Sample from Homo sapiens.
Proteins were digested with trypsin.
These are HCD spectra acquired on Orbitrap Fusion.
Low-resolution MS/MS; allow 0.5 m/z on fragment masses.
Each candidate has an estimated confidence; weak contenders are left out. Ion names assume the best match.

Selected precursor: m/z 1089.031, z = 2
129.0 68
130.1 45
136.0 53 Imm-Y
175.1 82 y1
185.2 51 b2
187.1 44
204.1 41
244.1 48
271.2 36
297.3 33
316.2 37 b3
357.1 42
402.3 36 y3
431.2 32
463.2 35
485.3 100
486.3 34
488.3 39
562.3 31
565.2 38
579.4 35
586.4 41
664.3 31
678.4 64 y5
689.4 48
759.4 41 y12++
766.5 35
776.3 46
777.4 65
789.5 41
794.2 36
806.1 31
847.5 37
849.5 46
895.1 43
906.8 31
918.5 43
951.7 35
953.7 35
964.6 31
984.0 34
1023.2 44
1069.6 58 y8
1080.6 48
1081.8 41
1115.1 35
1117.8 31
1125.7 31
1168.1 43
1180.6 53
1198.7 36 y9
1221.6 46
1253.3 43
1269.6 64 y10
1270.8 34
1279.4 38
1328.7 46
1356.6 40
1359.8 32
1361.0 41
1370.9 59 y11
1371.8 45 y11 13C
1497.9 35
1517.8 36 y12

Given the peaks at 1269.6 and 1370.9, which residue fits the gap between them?
Spacing 101.3 -> threonine (T), residue mass 101.0.

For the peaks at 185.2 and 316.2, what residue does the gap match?
The gap amounts to 131.0; the matching residue is methionine (M) at residue mass 131.0.

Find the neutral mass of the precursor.
2176.047 Da, found by subtracting 1.00728 from the m/z and multiplying the difference by 2.

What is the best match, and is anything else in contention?
LAMAGDTFTAEYVEFEVKR (99%)